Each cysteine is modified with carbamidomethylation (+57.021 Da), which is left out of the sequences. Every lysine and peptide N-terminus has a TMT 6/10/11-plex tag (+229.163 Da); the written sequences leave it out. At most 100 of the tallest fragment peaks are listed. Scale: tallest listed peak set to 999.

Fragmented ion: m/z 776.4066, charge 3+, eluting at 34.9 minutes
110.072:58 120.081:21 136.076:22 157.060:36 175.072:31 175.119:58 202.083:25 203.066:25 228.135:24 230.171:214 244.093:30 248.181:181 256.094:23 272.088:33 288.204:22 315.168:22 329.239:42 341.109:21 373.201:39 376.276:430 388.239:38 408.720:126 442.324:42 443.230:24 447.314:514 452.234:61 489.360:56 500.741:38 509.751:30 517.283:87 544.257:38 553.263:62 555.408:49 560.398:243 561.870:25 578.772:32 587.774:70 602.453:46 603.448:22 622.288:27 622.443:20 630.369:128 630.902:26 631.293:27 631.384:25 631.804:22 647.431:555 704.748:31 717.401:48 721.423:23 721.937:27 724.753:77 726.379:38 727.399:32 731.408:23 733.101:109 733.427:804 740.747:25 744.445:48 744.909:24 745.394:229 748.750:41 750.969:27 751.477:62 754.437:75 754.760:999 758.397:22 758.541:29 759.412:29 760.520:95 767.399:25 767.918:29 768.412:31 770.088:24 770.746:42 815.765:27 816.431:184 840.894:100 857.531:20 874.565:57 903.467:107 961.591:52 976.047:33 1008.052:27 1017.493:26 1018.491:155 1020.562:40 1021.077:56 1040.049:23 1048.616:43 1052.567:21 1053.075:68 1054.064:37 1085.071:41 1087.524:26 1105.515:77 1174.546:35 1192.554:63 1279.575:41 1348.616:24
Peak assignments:
376.276 y1
447.314 y2
560.398 y3
647.431 y4
760.520 y5
874.565 y6
961.591 y7
1048.616 y8
388.239 b2
517.283 b3
630.369 b4
745.394 b5
816.431 b6
903.467 b7
1018.491 b8
1105.515 b9
1192.554 b10
857.531 y6-NH3
1174.546 b10-H2O
1348.616 b12-H2O
717.401 a5
157.060 internal SS-H2O
175.072 internal SS
202.083 internal SN
203.066 internal SD
228.135 internal NL
315.168 internal SNL
230.171 intact tag
Best match: SAELDASDSSSSSNLSLAK - 99%
Mods: only the fixed ones
Error: +3.2 ppm
Matched intensity: 43%
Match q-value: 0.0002
Source protein: MAP/microtubule affinity-regulating kinase 3 (Mark3, Q8VHF0)
Protein positions: 368-386
Organism: Rattus norvegicus
Residues whose order the peaks leave open: S1-A2

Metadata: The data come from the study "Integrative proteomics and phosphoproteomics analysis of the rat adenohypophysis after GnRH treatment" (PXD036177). Species of origin: Rattus norvegicus. Sample details: material: adenohypophysis; multiplexed conditions: negative control and GnRH (gonadorelin) treated. The proteins were cleaved with trypsin. Data were collected with HCD fragmentation on Q Exactive HF.